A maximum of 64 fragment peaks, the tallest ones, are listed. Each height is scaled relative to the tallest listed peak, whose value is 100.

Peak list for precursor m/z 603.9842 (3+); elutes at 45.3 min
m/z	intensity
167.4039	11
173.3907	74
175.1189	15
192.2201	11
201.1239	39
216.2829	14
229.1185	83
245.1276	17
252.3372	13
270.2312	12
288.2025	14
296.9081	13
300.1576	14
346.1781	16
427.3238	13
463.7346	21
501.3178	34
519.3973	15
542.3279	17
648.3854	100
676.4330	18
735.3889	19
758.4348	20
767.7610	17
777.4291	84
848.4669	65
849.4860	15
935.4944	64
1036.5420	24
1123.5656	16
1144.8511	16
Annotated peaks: [(175.12, "y1"), (201.12, "a2"), (229.12, "b2"), (245.13, "int. PF"), (288.20, "y2"), (346.18, "int. PFT"), (501.32, "y4"), (648.39, "y5"), (777.43, "y6"), (848.47, "y7"), (935.49, "y8"), (1036.54, "y9"), (1123.57, "y10")]
Proposed sequence: VELPFTSTSAEFNVLR (0.99)
Calculated mass: 1808.9309 Da
Mass error: -0.1 ppm
Matched intensity: 63%
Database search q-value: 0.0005
Precursor neutral mass: 1808.931 Da
Cleavage: one end was not made by the enzyme

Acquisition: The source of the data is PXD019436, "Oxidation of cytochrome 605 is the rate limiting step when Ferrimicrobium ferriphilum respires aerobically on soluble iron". The sample derives from Ferrimicrobium acidiphilum DSM 19497. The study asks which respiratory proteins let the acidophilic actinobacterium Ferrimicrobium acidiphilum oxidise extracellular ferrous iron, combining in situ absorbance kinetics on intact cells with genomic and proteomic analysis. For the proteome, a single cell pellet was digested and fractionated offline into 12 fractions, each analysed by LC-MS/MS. The proteins had been digested by trypsin. Which instrument and fragmentation? Orbitrap Fusion and HCD.